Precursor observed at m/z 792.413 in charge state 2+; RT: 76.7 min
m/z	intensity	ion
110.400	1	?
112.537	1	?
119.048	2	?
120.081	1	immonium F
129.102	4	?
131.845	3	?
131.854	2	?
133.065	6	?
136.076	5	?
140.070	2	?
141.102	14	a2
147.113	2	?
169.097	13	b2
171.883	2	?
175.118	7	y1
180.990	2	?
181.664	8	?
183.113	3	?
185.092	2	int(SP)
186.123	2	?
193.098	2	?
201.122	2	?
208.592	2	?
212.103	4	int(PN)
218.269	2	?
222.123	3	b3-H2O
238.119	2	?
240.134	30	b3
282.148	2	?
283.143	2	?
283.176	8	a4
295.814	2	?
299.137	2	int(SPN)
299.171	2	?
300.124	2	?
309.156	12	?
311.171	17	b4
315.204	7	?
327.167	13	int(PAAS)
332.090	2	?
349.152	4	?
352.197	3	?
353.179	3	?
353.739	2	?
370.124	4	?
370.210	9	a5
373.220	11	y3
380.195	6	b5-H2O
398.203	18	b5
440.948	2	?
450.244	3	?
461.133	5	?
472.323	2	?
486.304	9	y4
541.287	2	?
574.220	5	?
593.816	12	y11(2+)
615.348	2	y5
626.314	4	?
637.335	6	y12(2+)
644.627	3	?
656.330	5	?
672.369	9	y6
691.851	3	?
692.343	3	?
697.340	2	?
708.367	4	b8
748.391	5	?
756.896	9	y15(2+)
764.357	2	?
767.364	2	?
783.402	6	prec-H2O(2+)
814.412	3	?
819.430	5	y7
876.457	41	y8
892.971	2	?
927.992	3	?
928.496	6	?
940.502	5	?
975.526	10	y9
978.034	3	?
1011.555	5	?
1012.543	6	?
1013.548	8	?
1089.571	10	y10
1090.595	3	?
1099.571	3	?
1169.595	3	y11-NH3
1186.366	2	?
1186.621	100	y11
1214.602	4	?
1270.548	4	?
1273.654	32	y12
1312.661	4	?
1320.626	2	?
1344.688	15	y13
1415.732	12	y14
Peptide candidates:
* APAASPNVGFGELPTR (high, 99%)
Modified residues: none | Formula: C70H110N20O22 | Explained intensity: 68% | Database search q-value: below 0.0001 | Source protein: Putative lipoprotein LppW (lppW, P9WK67) | Position in protein: 63-78 | Organism: Mycobacterium tuberculosis | Residues whose order the peaks leave open: P14-T15
Probable second peptide in the scan: LSAPDSPEAQDLLAR (2+, m/z 791.91): b2 201.12, y4 472.32, y9 1012.54, y10 1099.57, y11 1214.60

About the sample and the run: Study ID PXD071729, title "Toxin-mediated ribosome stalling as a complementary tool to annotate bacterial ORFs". The biological material was derived from Mycobacterium tuberculosis H37Rv. The protein sample was treated with trypsin for digestion. The mass spectrometer used for acquisition was Orbitrap Eclipse.